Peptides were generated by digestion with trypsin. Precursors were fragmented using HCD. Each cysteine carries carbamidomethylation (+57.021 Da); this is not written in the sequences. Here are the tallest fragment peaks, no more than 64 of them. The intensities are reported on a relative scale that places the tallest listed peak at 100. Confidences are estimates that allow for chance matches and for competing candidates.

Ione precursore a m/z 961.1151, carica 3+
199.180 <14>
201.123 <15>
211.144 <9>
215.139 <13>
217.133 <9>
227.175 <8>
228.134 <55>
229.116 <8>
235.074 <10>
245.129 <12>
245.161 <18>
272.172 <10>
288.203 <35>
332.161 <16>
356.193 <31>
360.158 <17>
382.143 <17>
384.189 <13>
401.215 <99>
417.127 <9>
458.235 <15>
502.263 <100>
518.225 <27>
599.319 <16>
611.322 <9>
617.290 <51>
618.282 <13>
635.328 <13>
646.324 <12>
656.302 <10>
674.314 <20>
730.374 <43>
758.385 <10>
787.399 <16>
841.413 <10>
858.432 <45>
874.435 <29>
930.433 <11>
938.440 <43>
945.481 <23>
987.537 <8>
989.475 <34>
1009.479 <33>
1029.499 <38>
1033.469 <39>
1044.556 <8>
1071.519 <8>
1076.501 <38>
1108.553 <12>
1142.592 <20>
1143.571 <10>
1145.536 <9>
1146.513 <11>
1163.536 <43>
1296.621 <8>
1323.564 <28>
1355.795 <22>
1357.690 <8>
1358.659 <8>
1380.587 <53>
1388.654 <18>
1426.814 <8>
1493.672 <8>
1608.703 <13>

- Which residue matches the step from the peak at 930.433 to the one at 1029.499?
  Peak-to-peak difference 99.066; matches valine (V), residue mass 99.068.

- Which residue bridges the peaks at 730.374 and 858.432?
  The two peaks differ by 128.058; this matches glutamine (Q), residue mass 128.059.

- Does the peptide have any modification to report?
  No.

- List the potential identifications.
  AGVQPGTFDGVLMDLGCSSMQLDTPER
Posterior probability: 99%

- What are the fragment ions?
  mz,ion
228.13,b3+
356.19,b4+
360.16,LMD internal
384.19,y3-NH3+
401.22,y3+
502.26,y4+
518.23,PGTFD internal
617.29,y5+
730.37,y6+
758.39,b8+
841.41,y7-NH3+
858.43,y7+
930.43,b10+
989.48,y8+
1029.50,b11+
1076.50,y9+
1142.59,b12+
1145.54,y10-H2O+
1146.51,y10-NH3+
1163.54,y10+
1323.56,y11+
1380.59,y12+
1388.65,b14+
1493.67,y13+
1608.70,y14+

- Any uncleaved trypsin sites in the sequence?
  None present.